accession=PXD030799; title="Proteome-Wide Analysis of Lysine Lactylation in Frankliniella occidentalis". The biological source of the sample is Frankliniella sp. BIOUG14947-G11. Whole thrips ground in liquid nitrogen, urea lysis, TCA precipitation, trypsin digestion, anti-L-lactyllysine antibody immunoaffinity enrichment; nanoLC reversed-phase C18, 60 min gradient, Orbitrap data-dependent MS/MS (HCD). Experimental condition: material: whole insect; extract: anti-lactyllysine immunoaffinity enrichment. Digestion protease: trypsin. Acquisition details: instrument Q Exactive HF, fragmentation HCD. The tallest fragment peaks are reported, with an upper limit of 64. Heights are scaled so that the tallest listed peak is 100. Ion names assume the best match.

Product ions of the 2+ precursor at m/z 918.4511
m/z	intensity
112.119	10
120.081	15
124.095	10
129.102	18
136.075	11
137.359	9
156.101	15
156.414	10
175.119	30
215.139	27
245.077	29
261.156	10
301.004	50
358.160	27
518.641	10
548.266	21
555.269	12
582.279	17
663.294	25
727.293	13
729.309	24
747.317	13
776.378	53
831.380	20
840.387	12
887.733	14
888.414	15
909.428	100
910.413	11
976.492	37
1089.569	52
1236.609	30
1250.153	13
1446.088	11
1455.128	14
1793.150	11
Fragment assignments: y(7) = 776.378 | y(9) = 1089.569 | y(8) = 976.492 | y(10) = 1236.609 | internal-DE = 245.077 | b(3) = 358.160 | a(2) = 215.139 | y(6) = 663.294 | b(6)-H2O = 729.309 | y(5) = 548.266 | y(1)-H2O = 129.102 | b(5)-H2O = 582.279 | b(6) = 747.317 | y(2) = 261.156
Sequences that fit:
* EIDELM[Oxidation]LK[Lactyl]LDGTENK, 0.90
PTMs: oxidation on M6 and lactylation on K8; Precursor mass error: +0.3 ppm; Intensity explained: 48%; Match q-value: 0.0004; Order taken from the database: E1-D3, E4-L5, G11-E13, N14-K15